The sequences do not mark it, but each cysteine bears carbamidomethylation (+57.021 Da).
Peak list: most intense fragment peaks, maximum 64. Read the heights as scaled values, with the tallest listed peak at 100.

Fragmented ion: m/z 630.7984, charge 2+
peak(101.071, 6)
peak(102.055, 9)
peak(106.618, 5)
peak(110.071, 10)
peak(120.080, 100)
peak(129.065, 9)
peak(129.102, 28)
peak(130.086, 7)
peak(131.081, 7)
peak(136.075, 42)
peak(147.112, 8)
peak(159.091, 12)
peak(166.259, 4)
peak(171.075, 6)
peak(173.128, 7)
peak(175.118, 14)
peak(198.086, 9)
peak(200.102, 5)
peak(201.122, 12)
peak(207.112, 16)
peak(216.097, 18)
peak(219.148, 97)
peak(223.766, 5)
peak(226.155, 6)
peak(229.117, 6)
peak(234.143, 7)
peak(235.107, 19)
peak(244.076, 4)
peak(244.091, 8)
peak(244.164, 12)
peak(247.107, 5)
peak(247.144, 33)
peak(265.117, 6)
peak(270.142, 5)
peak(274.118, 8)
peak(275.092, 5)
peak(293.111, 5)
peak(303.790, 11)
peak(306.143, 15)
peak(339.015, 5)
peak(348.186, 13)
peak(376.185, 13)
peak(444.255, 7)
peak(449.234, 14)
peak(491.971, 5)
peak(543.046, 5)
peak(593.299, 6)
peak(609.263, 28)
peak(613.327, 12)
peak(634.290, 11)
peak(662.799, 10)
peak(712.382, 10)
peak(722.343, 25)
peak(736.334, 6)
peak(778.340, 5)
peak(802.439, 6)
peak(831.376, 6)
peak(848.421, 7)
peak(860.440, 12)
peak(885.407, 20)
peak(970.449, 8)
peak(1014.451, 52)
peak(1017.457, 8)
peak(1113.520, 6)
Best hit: FVEYLCTNSK
How sure: secure, 99%
Mods: only the fixed ones | Theoretical neutral mass: 1259.5856 Da | Precursor error: -2.7 ppm | Share of listed intensity explained: 64% | Protein match: EGF and laminin G domain-containing protein-like (LOC116295432, A0A6P8HRT5) | Position in protein: 525-534 | Order taken from the database: none
Peaks accounted for: 120.08 [Imm-F]; 219.15 [a2]; 1014.45 [y8]; 136.08 [Imm-Y]; 247.14 [b2]; 129.10 [y1-H2O]; 609.26 [y5]; 722.34 [y6]; 885.41 [y7]; 216.10 [internal TN]; 449.23 [y4]; 348.19 [y3]; 376.19 [b3]; 201.12 [internal VE-CO]; 102.06 [Imm-E]; 198.09 [internal TN-H2O]; 147.11 [y1]; 274.12 [internal LC]; 234.14 [y2]; 130.09 [y1-NH3]; 229.12 [internal VE]; 1113.52 [y9]; 265.12 [internal EY-CO]; 293.11 [internal EY]

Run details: The sample derives from Actinia fragacea. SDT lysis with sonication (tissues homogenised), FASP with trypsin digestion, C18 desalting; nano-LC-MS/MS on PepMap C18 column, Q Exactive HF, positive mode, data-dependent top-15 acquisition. Protein digestion was performed with trypsin. Fragmentation was carried out by HCD, with Q Exactive HF as the instrument.